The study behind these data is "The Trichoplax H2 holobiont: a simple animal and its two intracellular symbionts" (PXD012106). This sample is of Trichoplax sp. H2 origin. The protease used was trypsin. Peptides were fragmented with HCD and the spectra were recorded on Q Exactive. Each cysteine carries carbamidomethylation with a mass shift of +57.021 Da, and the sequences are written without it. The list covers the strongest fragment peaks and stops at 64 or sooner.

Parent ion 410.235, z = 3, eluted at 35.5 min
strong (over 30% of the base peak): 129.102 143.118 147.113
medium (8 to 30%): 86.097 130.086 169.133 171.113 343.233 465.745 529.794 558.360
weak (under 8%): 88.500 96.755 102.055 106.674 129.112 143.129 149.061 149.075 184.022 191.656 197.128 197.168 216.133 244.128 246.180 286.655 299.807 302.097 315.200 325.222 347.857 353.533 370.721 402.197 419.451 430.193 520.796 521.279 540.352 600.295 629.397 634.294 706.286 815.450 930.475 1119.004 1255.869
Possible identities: {"GIKDGEASKPVK": "very strong"}
Molecular formula: C53H93N15O18
Intensity explained: 89%
Protein match: HMG box domain-containing protein (TRIADDRAFT_56397, B3RY09)
Protein positions: 210-221
Neutral mass: 1227.683 Da
Matched peaks: 86.097 -> imm. L/I, 102.055 -> imm. E, 129.102 -> y(1)-H2O, 130.086 -> y(1)-NH3, 143.118 -> a(2), 147.113 -> y(1), 169.133 -> int PV-CO, 171.113 -> b(2), 197.128 -> int PV, 216.133 -> int SK, 244.128 -> int KD, 246.180 -> y(2), 302.097 -> int DGE, 315.200 -> y(6)++, 325.222 -> y(3)-H2O, 343.233 -> y(3), 353.533 -> y(10)+++, 370.721 -> y(7)-H2O++, 430.193 -> int KDGE, 465.745 -> y(9)++, 520.796 -> y(10)-H2O++, 521.279 -> y(10)-NH3++, 529.794 -> y(10)++, 540.352 -> y(5)-H2O, 558.360 -> y(5), 600.295 -> b(6), 629.397 -> y(6), 815.450 -> y(8), 930.475 -> y(9)